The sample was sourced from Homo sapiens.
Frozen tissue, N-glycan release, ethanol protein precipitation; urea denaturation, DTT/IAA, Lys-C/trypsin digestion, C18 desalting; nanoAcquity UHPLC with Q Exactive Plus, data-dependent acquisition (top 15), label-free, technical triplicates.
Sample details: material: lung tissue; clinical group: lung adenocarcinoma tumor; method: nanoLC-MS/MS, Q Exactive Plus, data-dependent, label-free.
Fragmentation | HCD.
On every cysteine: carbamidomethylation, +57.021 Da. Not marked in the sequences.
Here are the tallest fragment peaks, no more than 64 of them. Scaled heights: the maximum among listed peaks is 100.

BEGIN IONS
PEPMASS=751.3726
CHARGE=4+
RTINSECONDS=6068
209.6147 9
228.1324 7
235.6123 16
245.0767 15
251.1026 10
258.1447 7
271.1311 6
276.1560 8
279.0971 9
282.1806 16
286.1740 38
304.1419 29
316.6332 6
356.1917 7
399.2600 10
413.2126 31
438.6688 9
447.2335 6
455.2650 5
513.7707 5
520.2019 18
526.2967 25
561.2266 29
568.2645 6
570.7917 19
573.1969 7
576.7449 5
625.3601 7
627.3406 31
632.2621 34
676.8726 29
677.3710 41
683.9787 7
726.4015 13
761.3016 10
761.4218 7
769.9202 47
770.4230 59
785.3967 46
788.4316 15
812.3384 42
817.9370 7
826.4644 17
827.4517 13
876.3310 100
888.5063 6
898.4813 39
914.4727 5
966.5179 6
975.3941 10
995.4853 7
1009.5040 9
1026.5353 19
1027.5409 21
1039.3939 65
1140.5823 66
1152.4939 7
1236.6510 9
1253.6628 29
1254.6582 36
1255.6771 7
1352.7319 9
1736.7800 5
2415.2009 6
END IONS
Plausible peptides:
  EAKRMPCAEDYLSVVLNQLCVLHEK (99%)
Theoretical neutral mass: 3001.4824 Da | Matched intensity: 55% | Bonds covered: 13 of 24
Fragment matches: 1140.5823 (y9) | 770.4230 (y13(2+) 13C) | 769.9202 (y13(2+)) | 785.3967 (y6) | 677.3710 (y11(2+) 13C) | 898.4813 (y7) | 286.1740 (internal-SVV) | 1254.6582 (y10 13C) | 627.3406 (y10(2+)) | 413.2126 (y3) | 676.8726 (y11(2+)) | 1253.6628 (y10) | 526.2967 (y4) | 1027.5409 (y8 13C) | 570.7917 (y9(2+)) | 1026.5353 (y8) | 826.4644 (y14(2+)) | 726.4015 (y12(2+)) | 399.2600 (internal-LSVV) | 1009.5040 (y8-NH3) | 1352.7319 (y11) | 1236.6510 (y10-NH3) | 276.1560 (y2) | 258.1447 (y2-H2O) | 625.3601 (y5) | 817.9370 (y14-NH3(2+)) | 573.1969 (internal-PCAED) | 356.1917 (internal-LNQ) | 513.7707 (y8(2+))